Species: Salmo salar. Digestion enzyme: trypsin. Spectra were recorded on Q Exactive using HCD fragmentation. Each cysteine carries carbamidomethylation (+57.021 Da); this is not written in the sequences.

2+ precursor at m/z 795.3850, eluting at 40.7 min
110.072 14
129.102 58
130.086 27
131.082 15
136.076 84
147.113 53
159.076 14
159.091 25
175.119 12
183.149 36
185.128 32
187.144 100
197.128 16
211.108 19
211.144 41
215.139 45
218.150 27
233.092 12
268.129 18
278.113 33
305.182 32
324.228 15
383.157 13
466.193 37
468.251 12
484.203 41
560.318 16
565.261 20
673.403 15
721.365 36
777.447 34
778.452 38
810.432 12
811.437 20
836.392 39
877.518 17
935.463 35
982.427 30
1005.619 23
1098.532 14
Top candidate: TIYNYVDGMSSALR 90%
Modified residues: none | Intensity explained: 32% | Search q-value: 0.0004 | Precursor neutral mass: 1588.755 Da | Residues whose order the peaks leave open: T1-I2, Y3-N4, G8-L13
Peaks accounted for:
136.076  Y immonium
175.119  y1
187.144  a2
197.128  b2-18
215.139  b2
721.365  y7
836.392  y8
935.463  y9
1098.532  y10